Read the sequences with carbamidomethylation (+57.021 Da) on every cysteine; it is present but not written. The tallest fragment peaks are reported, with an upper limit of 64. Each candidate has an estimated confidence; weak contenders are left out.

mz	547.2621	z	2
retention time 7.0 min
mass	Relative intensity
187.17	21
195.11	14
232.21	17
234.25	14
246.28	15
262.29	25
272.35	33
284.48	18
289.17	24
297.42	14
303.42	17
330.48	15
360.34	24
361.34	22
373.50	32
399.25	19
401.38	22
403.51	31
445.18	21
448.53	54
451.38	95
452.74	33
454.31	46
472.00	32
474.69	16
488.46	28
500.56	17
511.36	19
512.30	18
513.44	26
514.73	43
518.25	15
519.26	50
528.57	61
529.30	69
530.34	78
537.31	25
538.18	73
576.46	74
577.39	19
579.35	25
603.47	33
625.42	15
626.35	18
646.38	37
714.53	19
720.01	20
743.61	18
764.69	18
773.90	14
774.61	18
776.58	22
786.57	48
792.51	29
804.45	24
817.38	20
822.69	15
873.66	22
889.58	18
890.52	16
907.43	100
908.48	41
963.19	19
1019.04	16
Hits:
1. SVDDTGASVSR (99%)
Modified residues: none; Chemical formula: C42H72N14O20; Calculated mass: 1092.5047 Da; Intensity explained: 34%; Bond coverage: 7 of 10; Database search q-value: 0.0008; Source protein: Rho guanine nucleotide exchange factor 11 (A0A8R2R2V6); Protein positions: 1333-1343; Precursor neutral mass: 1092.510 Da; Order taken from the database: S1-V2, D4-T5, S10-R11
Annotated peaks:
262.29	y2+
361.34	y3+
448.53	y4+
519.26	y5+
576.46	y6+
792.51	y8+
907.43	y9+
454.31	y9++
187.17	b2+
518.25	b5+
646.38	b7+
399.25	b4-H2O+
804.45	a9+
538.18	p-H2O++
577.39	y6+ 13C
908.48	y9+ 13C

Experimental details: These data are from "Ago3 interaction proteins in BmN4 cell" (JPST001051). Sample from Bombyx mori. The enzyme used for digestion was trypsin. Note that the data were acquired on LTQ Orbitrap Velos with CID fragmentation. The fragment scans are low resolution (about ±0.5 m/z).